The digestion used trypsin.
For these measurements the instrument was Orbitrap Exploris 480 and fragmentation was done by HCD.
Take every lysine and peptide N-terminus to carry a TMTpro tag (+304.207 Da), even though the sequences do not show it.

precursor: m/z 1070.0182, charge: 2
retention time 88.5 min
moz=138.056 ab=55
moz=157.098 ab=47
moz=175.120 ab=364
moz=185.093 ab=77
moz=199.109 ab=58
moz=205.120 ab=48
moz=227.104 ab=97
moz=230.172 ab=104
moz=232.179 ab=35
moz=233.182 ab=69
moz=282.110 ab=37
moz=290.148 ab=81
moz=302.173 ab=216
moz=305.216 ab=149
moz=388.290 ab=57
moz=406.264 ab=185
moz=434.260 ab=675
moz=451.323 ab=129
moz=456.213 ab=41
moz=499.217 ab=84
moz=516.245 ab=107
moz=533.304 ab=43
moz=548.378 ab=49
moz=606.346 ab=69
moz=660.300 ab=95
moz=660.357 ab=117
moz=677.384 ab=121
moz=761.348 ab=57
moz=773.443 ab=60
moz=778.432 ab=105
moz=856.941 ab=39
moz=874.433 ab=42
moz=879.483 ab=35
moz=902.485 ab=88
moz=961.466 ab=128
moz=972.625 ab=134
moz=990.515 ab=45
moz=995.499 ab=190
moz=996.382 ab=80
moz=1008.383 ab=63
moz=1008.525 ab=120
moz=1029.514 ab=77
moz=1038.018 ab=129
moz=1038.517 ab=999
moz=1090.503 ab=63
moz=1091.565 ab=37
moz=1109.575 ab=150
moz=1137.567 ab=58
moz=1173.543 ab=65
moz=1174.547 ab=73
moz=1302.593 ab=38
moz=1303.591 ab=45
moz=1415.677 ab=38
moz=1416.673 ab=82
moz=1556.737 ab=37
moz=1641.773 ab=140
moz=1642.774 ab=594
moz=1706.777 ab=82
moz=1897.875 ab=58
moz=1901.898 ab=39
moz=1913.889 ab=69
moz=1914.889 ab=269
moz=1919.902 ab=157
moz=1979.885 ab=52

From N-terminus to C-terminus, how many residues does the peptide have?
It contains 16 residues.

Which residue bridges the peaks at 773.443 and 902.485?
The observed gap, 129.042, agrees with the residue mass of glutamate (E), 129.043.

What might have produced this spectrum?
EPELEM[Oxidation]ESLTGSPEDR [firm]

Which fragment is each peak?
175.12 [y1], 290.15 [y2], 302.17 [internal SLT], 305.22 [cleaved tag], 406.26 [a1], 434.26 [b1], 499.22 [y4-NH3], 516.25 [y4], 660.30 [y6], 660.36 [b3], 761.35 [y7], 773.44 [b4], 874.43 [y8], 902.49 [b5], 961.47 [y9], 1038.02 [precursor-CH4SO(2+)], 1090.50 [y10], 1173.54 [y11-CH4SO], 1174.55 [y11-CH4SO isotope], 1302.59 [y12-CH4SO], 1303.59 [y12-CH4SO isotope], 1415.68 [y13-CH4SO], 1641.77 [y15-CH4SO]

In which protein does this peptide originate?
Protein bassoon (Bsn, O88737), residues 969 to 984.

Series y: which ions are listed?
y1, y2, y4, y6, y7, y8, y9 and y10.

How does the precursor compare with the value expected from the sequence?
Since the calculated m/z is 1070.0078, the error works out to +9.7 ppm.